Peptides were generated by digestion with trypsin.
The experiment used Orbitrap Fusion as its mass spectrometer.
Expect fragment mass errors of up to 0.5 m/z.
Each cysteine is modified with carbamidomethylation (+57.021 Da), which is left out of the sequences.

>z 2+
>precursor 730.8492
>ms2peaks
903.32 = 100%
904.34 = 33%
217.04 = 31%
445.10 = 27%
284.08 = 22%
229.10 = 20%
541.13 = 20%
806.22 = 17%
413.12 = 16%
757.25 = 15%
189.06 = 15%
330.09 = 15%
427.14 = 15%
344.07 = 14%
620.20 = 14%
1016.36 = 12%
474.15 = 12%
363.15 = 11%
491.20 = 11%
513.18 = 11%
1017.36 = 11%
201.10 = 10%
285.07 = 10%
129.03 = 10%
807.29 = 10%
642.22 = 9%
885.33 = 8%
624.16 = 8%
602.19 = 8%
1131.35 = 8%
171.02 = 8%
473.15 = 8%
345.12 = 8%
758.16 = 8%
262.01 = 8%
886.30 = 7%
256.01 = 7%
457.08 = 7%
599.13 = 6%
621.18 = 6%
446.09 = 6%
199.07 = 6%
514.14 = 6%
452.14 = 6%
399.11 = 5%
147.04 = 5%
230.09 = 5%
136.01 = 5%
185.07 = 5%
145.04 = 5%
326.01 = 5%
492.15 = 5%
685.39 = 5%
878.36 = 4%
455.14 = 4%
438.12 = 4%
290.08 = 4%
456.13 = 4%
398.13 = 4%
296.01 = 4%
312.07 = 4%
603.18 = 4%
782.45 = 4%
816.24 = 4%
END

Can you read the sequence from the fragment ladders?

Taking the precursor at m/z 730.8492 with its charge of 2+, we get a neutral mass of 1459.684 Da.

y series from the C-terminal end, starting value H2O + H+ (19.018):
y1 147.04: +128.02 = K/Q
y2 262.01: +114.97 = D
y3 363.15: +101.14 = T
y4 491.20: +128.05 = K/Q
y5 620.20: +129.00 = E
y6 806.22: +186.02 = W
y7 903.32: +97.10 = P
y8 1016.36: +113.04 = L/I
y9 1131.35: +114.99 = D
From the last y ion up to MH+: 329.34 = a gap of unknown composition

b-ion ladder, read starting at the N-terminus, from a single proton (1.007):
b2 217.04: +216.03 = a gap consistent with D + T, or E + S
b3 330.09: +113.05 = L/I
b4 445.10: +115.01 = D

Putting the steps together: [216.03 Da]LDLPWE(K/Q)TD(K/Q). This is not a full sequence. L is written for L/I.

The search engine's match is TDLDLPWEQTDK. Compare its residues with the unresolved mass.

Gap 216.03 -> TD (216.075)
The peptide's calculated mass is 1459.683 Da.

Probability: 99%
Peak assignments: 147.04 [y1], 262.01 [y2], 363.15 [y3], 491.20 [y4], 620.20 [y5], 806.22 [y6], 903.32 [y7], 452.14 [y7^2], 1016.36 [y8], 1131.35 [y9], 217.04 [b2], 330.09 [b3], 445.10 [b4], 129.03 [y1-H2O], 473.15 [y4-H2O], 474.15 [y4-NH3], 602.19 [y5-H2O], 885.33 [y7-H2O], 199.07 [b2-H2O], 312.07 [b3-H2O], 427.14 [b4-H2O], 541.13 [b5-NH3], 189.06 [a2], 446.09 [b4 isotope], 492.15 [y4 isotope], 621.18 [y5 isotope], 807.29 [y6 isotope], 904.34 [y7 isotope]